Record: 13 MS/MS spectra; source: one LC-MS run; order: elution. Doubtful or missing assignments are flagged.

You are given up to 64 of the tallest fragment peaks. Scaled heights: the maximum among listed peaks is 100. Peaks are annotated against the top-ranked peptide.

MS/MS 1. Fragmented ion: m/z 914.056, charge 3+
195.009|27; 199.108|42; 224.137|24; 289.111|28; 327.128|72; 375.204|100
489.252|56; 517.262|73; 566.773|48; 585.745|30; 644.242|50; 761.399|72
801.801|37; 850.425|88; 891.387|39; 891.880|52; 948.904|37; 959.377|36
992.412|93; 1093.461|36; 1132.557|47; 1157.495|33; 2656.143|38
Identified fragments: 375.204 -> y(3) +PMK; 489.252 -> y(4) +N; 761.399 -> y(7) +GSK; 1132.557 -> y(10) +NQE; 566.773 -> y(10)²⁺; 891.387 -> y(17)²⁺; 948.904 -> y(18)²⁺ +N[Deamidated]; 992.412 -> y(19)²⁺ +S; 199.108 -> b(2) +TP; 644.242 -> b(6); 959.377 -> b(9) +LSN[Deamidated]; 327.128 -> internal PND; 891.880 -> y(17)²⁺+i
Match: TPNDESLSN[Deamidated]GSSSTDDNQEGSKNPMK (moderate, 80%)

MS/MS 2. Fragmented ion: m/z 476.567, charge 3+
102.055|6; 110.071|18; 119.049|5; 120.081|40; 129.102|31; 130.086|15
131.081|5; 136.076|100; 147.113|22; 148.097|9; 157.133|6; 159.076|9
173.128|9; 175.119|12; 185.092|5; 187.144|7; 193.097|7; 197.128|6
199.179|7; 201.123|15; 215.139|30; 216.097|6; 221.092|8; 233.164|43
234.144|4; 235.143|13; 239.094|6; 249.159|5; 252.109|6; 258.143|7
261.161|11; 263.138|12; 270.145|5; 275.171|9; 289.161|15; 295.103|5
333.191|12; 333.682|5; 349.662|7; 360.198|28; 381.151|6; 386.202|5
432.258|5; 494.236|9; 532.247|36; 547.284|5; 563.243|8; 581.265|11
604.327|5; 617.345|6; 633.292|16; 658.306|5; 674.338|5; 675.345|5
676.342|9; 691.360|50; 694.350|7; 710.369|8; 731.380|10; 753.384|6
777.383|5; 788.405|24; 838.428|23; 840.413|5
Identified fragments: 175.119 -> y(1) +R; 289.161 -> y(3) +GG; 360.198 -> y(4) +A; 532.247 -> y(6) +GN[Deamidated]; 633.292 -> y(7) +T; 252.109 -> b(3) +GGH; 381.151 -> b(4) +E; 494.236 -> b(5) +L; 581.265 -> b(6) +S; 694.350 -> b(7) +L; 676.342 -> b(7)-H2O; 777.383 -> b(8)-H2O; 102.055 -> immonium E; 110.071 -> immonium H
Match: GGHELSLTTGN[Deamidated]AGGR (very high, 98%)

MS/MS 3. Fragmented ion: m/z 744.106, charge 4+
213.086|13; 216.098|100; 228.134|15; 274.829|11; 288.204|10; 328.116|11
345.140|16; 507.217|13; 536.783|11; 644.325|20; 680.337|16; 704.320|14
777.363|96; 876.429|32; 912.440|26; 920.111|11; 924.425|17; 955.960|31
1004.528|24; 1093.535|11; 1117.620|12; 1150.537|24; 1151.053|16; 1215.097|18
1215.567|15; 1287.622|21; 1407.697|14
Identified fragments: 777.363 -> y(7); 876.429 -> y(8) +V; 1004.528 -> y(9) +K; 1117.620 -> y(10) +L; 1150.537 -> y(20)²⁺; 216.098 -> b(2) +SQ; 345.140 -> b(3) +E; 328.116 -> b(3)-NH3; 228.134 -> internal VQ
Match: SQETVQDENTEDKHDVLKVPSTESEK isolated at M+1 (high, 90%)

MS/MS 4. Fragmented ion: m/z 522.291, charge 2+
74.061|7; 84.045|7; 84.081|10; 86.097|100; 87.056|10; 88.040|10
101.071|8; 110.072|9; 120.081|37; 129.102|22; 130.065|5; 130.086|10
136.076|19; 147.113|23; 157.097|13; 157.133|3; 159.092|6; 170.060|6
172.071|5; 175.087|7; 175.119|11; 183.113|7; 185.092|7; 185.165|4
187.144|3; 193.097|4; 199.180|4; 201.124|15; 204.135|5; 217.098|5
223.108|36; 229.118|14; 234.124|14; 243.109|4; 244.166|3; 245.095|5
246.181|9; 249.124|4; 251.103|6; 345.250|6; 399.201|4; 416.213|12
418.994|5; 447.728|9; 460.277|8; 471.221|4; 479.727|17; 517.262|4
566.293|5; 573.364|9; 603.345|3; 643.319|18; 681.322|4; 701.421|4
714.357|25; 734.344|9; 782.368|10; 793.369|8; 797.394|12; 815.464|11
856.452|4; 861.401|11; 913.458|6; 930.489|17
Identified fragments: 147.113 -> y(1) +K; 246.181 -> y(2) +V; 345.250 -> y(3) +V; 460.277 -> y(4) +D; 573.364 -> y(5) +L; 701.421 -> y(6) +Q; 815.464 -> y(7) +N; 930.489 -> y(8) +N[Deamidated]; 229.118 -> b(2) +LN[Deamidated]; 471.221 -> b(4) +NQ; 129.102 -> y(1)-H2O; 130.086 -> y(1)-NH3; 913.458 -> y(8)-NH3; 566.293 -> b(5)-H2O; 681.322 -> b(6)-H2O; 201.124 -> a(2); 84.045 -> immonium Q-NH3; 84.081 -> immonium K-NH3; 86.097 -> immonium L/I; 87.056 -> immonium N; 88.040 -> immonium D; 101.071 -> immonium Q
Match: LN[Deamidated]NQLDVVK (very high, 99%)

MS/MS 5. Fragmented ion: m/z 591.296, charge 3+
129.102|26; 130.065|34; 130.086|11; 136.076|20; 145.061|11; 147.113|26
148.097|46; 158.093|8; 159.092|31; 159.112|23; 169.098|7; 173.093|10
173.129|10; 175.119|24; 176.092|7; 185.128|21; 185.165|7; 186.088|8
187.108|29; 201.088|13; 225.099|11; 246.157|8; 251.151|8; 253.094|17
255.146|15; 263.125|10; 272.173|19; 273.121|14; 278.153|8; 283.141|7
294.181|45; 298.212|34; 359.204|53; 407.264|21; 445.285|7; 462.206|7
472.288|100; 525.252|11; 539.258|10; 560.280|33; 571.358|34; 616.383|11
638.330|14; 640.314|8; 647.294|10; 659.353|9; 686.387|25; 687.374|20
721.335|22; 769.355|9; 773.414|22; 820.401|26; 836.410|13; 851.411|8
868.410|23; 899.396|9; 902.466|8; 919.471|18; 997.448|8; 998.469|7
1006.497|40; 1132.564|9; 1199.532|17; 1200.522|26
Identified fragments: 175.119 -> y(1) +R; 272.173 -> y(2) +P; 359.204 -> y(3) +S; 472.288 -> y(4) +L; 571.358 -> y(5) +V; 686.387 -> y(6) +D; 773.414 -> y(7) +S; 902.466 -> y(8) +E; 1132.564 -> y(10) +TE; 187.108 -> b(2) +VS; 525.252 -> b(5) +NSH; 263.125 -> b(5)²⁺; 638.330 -> b(6) +L; 868.410 -> b(8) +TE; 997.448 -> b(9) +E; 1199.532 -> b(11) +SD; 158.093 -> y(1)-NH3; 255.146 -> y(2)-NH3; 169.098 -> b(2)-H2O; 283.141 -> b(3)-H2O; 159.112 -> a(2)
Match: VSNSHLTEESDVLSPR isolated at M+2 (very high, 99%)

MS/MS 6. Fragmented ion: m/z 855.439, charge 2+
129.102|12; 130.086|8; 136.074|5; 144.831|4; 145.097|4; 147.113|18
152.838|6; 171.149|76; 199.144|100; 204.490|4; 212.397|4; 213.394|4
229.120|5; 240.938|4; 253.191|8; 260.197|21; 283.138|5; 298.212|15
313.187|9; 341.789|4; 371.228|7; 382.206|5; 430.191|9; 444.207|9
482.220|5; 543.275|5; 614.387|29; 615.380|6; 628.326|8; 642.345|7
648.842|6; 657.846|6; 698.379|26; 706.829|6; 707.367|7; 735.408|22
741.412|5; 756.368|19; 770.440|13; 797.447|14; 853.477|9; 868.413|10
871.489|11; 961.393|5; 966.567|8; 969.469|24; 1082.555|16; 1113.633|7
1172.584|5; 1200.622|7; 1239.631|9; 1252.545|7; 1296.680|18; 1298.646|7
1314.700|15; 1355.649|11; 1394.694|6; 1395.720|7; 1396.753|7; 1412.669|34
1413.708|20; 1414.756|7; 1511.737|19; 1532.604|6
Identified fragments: 147.113 -> y(1) +K; 260.197 -> y(2) +I; 614.387 -> y(5) +PKE; 868.413 -> y(7) +SS[Phospho]; 969.469 -> y(8) +T; 1082.555 -> y(9) +L; 1355.649 -> y(12) +GSE; 1412.669 -> y(13) +G; 706.829 -> y(13)²⁺; 1511.737 -> y(14) +V; 756.368 -> y(14)²⁺; 199.144 -> b(2) +VV; 298.212 -> b(3) +V; 628.326 -> b(7); 741.412 -> b(8) +L; 129.102 -> y(1)-H2O; 130.086 -> y(1)-NH3; 371.228 -> y(3)-H2O; 770.440 -> y(7)-H3PO4; 871.489 -> y(8)-H3PO4; 1113.633 -> y(10)-H3PO4; 1314.700 -> y(13)-H3PO4; 657.846 -> y(13)-H3PO4²⁺; 171.149 -> a(2); 313.187 -> internal VVGG
Match: VVVGGSELTSS[Phospho]PKEIK (high, 85%) / VVVGGSELTS[Phospho]SPKEIK (very low, 10%)

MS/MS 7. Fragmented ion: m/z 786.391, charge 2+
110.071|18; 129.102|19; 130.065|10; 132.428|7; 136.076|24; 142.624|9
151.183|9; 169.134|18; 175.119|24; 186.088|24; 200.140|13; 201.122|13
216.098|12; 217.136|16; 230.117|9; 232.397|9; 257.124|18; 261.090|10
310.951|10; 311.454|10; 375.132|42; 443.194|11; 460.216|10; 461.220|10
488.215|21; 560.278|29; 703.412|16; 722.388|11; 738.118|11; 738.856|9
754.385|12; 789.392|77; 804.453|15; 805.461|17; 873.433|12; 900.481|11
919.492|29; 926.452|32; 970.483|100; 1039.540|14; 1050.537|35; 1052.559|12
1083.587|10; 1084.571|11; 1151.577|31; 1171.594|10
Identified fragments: 873.433 -> y(8); 970.483 -> y(9) +P; 261.090 -> b(2) +ME; 375.132 -> b(3) +N; 488.215 -> b(4) +I; 129.102 -> y(1)-H2O
Match: MENILPPPTQDTSK isolated at M+1 (moderate, 80%)

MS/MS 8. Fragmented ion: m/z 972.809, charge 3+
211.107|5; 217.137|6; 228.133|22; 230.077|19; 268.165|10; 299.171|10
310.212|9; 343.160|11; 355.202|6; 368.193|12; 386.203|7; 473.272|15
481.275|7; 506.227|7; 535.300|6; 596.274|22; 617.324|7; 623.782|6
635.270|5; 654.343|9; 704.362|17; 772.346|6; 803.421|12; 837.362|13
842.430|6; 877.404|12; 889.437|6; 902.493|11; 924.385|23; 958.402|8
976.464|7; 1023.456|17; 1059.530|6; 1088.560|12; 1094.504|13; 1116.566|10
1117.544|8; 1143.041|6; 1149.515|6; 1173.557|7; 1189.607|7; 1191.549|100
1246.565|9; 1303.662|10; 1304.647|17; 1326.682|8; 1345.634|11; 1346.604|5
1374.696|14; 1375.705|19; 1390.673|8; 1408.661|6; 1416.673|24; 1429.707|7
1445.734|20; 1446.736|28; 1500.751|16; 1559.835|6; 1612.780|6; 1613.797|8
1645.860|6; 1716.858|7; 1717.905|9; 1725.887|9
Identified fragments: 837.362 -> y(8); 924.385 -> y(9) +S; 1023.456 -> y(10) +V; 1094.504 -> y(11) +A; 1191.549 -> y(12) +P; 596.274 -> y(12)²⁺; 1304.647 -> y(13) +I; 1500.751 -> y(15) +PV; 230.077 -> b(2) +DN; 343.160 -> b(3) +L; 506.227 -> b(4) +Y; 635.270 -> b(5) +E; 1246.565 -> b(10); 623.782 -> b(10)²⁺; 1345.634 -> b(11) +V; 1416.673 -> b(12) +A; 1612.780 -> b(14) +PV; 1725.887 -> b(15) +I; 1173.557 -> y(12)-H2O; 228.133 -> internal NL; 268.165 -> internal VAP; 310.212 -> internal PVI; 368.193 -> internal EQK-H2O; 386.203 -> internal EQK; 1613.797 -> b(14)+i
Match: DNLYEQKPEEVAPVIPAVSSTNN[Deamidated]GESK (moderate, 80%) / DNLYEQKPEEVAPVIPAVSSTN[Deamidated]NGESK (very low, 15%)

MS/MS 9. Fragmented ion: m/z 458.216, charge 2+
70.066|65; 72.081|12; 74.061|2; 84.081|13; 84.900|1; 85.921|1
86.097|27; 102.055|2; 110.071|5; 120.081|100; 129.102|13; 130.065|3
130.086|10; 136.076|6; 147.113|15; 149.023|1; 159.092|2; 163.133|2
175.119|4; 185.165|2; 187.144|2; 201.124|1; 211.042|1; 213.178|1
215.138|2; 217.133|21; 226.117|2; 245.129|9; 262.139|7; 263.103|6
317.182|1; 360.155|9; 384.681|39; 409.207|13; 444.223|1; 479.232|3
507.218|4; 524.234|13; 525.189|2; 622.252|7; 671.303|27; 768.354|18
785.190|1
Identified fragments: 147.113 -> y(1) +K; 262.139 -> y(2) +D; 409.207 -> y(3) +F; 524.234 -> y(4) +D; 671.303 -> y(5) +F; 768.354 -> y(6) +P; 384.681 -> y(6)²⁺; 245.129 -> b(2) +FP; 507.218 -> b(4) +FD; 129.102 -> y(1)-H2O; 130.086 -> y(1)-NH3; 217.133 -> a(2); 479.232 -> a(4); 263.103 -> internal FD; 360.155 -> internal PFD; 622.252 -> internal PFDFD; 70.066 -> immonium P; 84.081 -> immonium K-NH3; 120.081 -> immonium F
Match: FPFDFDK (very high, 99%)
Peptide ends: one end was not made by the enzyme

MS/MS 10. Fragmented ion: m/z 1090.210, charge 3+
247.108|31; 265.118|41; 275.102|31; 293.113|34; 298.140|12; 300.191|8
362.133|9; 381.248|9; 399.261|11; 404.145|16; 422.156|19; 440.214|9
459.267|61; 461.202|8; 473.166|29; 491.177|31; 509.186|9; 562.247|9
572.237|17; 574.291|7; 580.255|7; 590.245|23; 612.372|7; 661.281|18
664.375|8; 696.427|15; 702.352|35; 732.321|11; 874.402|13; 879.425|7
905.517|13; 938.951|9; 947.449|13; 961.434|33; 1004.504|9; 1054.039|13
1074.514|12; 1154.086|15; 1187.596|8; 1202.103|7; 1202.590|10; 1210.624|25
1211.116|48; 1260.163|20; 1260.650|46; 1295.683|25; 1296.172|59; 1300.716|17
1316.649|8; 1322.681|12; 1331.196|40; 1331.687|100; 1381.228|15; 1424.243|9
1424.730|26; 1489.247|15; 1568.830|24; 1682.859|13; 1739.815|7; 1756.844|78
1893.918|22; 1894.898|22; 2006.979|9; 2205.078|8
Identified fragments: 459.267 -> y(4); 574.291 -> y(5) +N[Deamidated]; 702.352 -> y(6) +Q; 874.402 -> y(8) +GD; 961.434 -> y(9) +S; 1074.514 -> y(10) +I; 1187.596 -> y(11) +L; 1316.649 -> y(12) +E; 1756.844 -> y(16); 1893.918 -> y(17) +H; 947.449 -> y(17)²⁺; 2006.979 -> y(18) +L; 1210.624 -> y(22)²⁺; 1260.163 -> y(23)²⁺ +V; 1295.683 -> y(24)²⁺ +A; 1331.196 -> y(25)²⁺ +A; 1424.243 -> y(27)²⁺ +SV; 293.113 -> b(2) +EY; 422.156 -> b(3) +E; 509.186 -> b(4) +S; 1739.815 -> y(16)-NH3; 938.951 -> y(17)-NH3²⁺; 1202.103 -> y(22)-NH3²⁺; 1322.681 -> y(25)-NH3²⁺; 275.102 -> b(2)-H2O; 404.145 -> b(3)-H2O; 491.177 -> b(4)-H2O; 590.245 -> b(5)-H2O; 661.281 -> b(6)-H2O; 732.321 -> b(7)-H2O; 265.118 -> a(2); 300.191 -> internal TVV; 1211.116 -> y(22)²⁺+i; 1331.687 -> y(25)²⁺+i
Match: EYESVAAVNTVVLHPNQTELISGDQN[Deamidated]GNIR (very high, 99%)

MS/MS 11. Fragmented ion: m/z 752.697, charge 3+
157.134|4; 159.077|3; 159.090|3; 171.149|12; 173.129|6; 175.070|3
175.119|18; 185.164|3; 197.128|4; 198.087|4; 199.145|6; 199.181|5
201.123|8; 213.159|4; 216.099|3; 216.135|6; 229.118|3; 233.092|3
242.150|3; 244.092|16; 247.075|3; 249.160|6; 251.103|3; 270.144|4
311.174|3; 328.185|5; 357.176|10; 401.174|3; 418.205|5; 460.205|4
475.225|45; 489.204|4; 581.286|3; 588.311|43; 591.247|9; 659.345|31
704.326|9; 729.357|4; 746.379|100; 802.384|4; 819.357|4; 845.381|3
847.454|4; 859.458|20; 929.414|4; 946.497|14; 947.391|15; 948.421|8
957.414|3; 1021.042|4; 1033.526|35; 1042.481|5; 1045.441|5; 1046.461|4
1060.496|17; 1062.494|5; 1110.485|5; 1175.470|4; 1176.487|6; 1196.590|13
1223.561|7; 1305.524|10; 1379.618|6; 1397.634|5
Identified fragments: 175.119 -> y(1) +R; 418.205 -> y(3) +NE; 475.225 -> y(4) +G; 588.311 -> y(5) +I; 659.345 -> y(6) +A; 746.379 -> y(7) +S; 859.458 -> y(8) +I; 946.497 -> y(9) +S; 1033.526 -> y(10) +S; 1196.590 -> y(11) +Y; 216.135 -> b(2) +SK; 460.205 -> b(4) +ED; 591.247 -> b(5) +M; 704.326 -> b(6) +L; 819.357 -> b(7) +N[Deamidated]; 1060.496 -> b(9) +QL; 1223.561 -> b(10) +Y; 1397.634 -> b(12) +SS; 401.174 -> y(3)-NH3; 729.357 -> y(7)-NH3; 1042.481 -> b(9)-H2O; 1379.618 -> b(12)-H2O; 159.077 -> internal SA; 173.129 -> internal SI-CO; 175.070 -> internal SS; 201.123 -> internal SI; 216.099 -> internal N[Deamidated]Q-CO; 229.118 -> internal LN[Deamidated]; 233.092 -> internal YS-H2O; 242.150 -> internal QL; 244.092 -> internal N[Deamidated]Q; 247.075 -> internal DM; 251.103 -> internal YS; 357.176 -> internal LN[Deamidated]Q; 489.204 -> internal EDML
Match: SKEDMLN[Deamidated]QLYSSISAIGNER (very high, 98%)

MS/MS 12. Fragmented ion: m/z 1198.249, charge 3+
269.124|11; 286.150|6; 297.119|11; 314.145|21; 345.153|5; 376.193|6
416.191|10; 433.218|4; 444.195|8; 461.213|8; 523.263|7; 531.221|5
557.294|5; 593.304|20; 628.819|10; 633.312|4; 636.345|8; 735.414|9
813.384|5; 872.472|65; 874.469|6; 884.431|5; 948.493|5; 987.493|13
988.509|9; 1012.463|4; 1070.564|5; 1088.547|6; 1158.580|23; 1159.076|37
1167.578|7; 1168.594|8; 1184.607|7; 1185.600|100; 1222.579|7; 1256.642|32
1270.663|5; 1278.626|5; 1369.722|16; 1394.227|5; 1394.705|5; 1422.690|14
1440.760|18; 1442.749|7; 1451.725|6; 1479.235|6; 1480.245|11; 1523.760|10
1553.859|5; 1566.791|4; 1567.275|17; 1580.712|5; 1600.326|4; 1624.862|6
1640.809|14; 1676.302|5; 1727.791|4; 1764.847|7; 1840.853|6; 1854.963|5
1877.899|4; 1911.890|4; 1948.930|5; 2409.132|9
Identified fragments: 376.193 -> y(3) +SNR; 523.263 -> y(4) +F; 636.345 -> y(5) +L; 735.414 -> y(6) +V; 872.472 -> y(7) +H; 987.493 -> y(8) +N[Deamidated]; 1088.547 -> y(9) +T; 1185.600 -> y(10) +P; 593.304 -> y(10)²⁺; 1256.642 -> y(11) +A; 628.819 -> y(11)²⁺; 1369.722 -> y(12) +L; 1440.760 -> y(13) +A; 1624.862 -> y(15) +AI; 1854.963 -> y(17) +TE; 314.145 -> b(4); 461.213 -> b(5) +F; 1167.578 -> y(10)-H2O; 297.119 -> b(4)-NH3; 531.221 -> b(6)-NH3; 286.150 -> a(4); 433.218 -> a(5)
Match: GNAAFSSGDFTTAINHFTEAIALAPTN[Deamidated]HVLFSNR (high, 90%)

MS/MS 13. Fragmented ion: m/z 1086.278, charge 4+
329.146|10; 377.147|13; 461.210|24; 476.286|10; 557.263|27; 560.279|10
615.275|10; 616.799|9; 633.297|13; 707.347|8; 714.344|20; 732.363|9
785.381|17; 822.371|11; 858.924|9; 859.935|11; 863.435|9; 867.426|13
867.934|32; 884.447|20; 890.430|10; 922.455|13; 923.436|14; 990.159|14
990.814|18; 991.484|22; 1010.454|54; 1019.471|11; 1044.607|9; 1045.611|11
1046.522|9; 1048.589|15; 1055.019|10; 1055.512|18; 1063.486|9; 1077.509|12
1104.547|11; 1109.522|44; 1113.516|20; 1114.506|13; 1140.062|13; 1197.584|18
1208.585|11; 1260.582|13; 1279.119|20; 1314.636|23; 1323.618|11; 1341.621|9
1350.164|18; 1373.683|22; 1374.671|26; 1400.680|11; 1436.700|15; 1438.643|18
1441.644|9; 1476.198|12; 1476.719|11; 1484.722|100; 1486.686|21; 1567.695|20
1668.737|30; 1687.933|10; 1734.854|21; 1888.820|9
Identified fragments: 1048.589 -> y(8); 922.455 -> y(15)²⁺; 1055.019 -> y(17)²⁺ +QH; 1104.547 -> y(18)²⁺ +V; 1140.062 -> y(19)²⁺ +A; 1197.584 -> y(20)²⁺ +D; 1279.119 -> y(21)²⁺ +Y; 1314.636 -> y(22)²⁺ +A; 1350.164 -> y(23)²⁺ +A; 1400.680 -> y(24)²⁺ +T; 1484.722 -> y(26)²⁺ +PA; 990.159 -> y(26)³⁺; 615.275 -> b(5); 714.344 -> b(6) +V; 785.381 -> b(7) +A; 884.447 -> b(8) +V; 1113.516 -> b(10) +ND; 557.263 -> b(10)²⁺; 1260.582 -> b(11) +F; 1373.683 -> b(12) +L; 1341.621 -> y(23)-NH3²⁺; 1476.198 -> y(26)-NH3²⁺; 867.426 -> b(8)-NH3; 329.146 -> internal VND; 377.147 -> internal NDF; 1055.512 -> y(17)²⁺+i
Match: NENKEVAVNDFLPATAAYDAVQHSMDLYADYVVENLRR isolated at M+1 (high, 90%)

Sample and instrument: The sample comes from Arabidopsis thaliana. The study asks which proteins are near the Arabidopsis FRIENDLY (FMT) protein during translation, using TurboID proximity labelling. Seedlings expressing Turbo-FMT or the Turbo-YFP control were labelled with biotin, with or without prior cycloheximide to block translation. Biotinylated proteins were purified and identified by LC-MS/MS. Digested with trypsin. The experiment used Q Exactive Plus as its mass spectrometer.